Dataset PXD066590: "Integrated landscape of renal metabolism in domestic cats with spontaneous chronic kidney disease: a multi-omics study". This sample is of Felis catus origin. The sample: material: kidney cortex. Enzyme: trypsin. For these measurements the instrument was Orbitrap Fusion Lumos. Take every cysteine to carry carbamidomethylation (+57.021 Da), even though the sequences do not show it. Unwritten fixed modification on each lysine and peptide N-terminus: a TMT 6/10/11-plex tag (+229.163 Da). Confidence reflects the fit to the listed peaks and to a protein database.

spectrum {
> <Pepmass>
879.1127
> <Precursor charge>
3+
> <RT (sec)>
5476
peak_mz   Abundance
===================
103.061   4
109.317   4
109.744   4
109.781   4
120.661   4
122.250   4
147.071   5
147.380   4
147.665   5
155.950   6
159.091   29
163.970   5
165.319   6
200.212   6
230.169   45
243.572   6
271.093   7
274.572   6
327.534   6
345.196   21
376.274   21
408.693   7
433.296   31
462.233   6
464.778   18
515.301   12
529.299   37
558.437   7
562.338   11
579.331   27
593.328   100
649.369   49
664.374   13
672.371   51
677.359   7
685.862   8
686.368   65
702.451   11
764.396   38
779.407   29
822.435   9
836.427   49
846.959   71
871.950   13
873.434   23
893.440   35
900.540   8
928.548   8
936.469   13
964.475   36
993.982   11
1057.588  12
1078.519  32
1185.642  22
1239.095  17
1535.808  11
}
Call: DKPEEQWWNAEDSEGK
Conf.: 0.99
Modified residues: only the fixed ones
Intensity explained: 70%
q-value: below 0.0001
Taxon: Felis catus
Observed mass: 2634.316 Da
Order taken from the database: P3-E4
Marked peaks: imm(W) 159.091, intact tag 230.169, b1 345.196, y1 376.274, y2 433.296, b4++ 464.778, b5++ 529.299, y3 562.338, b6++ 593.328, y4 649.369, b7-H2O++ 677.359, b7++ 686.368, b2 702.451, y5 764.396, b8++ 779.407, b9++ 836.427, b10++ 871.950, p-NH3+++ 873.434, y6 893.440, b4 928.548, b11++ 936.469, y7 964.475, b12++ 993.982, b5 1057.588, y8 1078.519, b6 1185.642